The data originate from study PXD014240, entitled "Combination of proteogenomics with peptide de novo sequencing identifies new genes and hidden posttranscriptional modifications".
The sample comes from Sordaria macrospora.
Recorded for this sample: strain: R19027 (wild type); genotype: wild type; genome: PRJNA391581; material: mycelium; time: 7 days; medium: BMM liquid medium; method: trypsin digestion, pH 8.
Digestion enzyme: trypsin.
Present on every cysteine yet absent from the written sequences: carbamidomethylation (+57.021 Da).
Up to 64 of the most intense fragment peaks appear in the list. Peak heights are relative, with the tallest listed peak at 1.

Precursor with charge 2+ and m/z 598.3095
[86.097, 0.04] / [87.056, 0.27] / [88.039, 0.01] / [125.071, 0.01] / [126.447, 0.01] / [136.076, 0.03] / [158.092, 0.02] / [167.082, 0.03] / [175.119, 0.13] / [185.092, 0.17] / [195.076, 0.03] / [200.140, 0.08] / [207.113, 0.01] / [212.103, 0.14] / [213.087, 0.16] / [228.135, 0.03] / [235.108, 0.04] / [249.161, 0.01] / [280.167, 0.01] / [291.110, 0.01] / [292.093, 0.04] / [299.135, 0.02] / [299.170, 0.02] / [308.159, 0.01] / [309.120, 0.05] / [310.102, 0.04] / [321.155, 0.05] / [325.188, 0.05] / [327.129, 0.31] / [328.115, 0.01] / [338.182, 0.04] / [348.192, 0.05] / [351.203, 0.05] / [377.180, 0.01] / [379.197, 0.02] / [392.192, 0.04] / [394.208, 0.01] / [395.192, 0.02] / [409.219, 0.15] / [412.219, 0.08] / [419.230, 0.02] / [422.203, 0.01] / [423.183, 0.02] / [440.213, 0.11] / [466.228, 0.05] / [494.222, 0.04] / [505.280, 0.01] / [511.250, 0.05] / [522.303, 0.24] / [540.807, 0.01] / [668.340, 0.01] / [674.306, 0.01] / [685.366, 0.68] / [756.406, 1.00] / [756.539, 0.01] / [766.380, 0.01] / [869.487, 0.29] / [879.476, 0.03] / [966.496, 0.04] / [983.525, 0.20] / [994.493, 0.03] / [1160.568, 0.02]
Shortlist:
  DPNLAYIAYR (0.99)
Mods: none | Chemical formula: C55H82N14O16 | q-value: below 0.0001 | From protein: Clathrin heavy chain (SMACR_05963, A0A8S8ZQY1) | Position in protein: 921-930 | Organism: Sordaria macrospora | Precursor neutral mass: 1194.604 Da
Marked peaks:
86.097,imm(L/I)
87.056,imm(N)
88.039,a1
136.076,imm(Y)
158.092,y1-NH3
175.119,y1
185.092,a2
195.076,b2-H2O
200.140,internal NL-CO
207.113,internal AY-CO
212.103,internal PN
213.087,b2
228.135,internal NL
235.108,internal AY
299.135,a3
299.170,internal NLA
309.120,b3-H2O
310.102,b3-NH3
321.155,y2-NH3
325.188,internal PNL
327.129,b3
338.182,y2
348.192,internal LAY
392.192,y3-NH3
409.219,y3
412.219,a4
419.230,internal AYIA
422.203,b4-H2O
423.183,b4-NH3
440.213,b4
494.222,b5-NH3
505.280,y4-NH3
511.250,b5
522.303,y4
668.340,y5-NH3
685.366,y5
756.406,y6
869.487,y7
966.496,y8-NH3
983.525,y8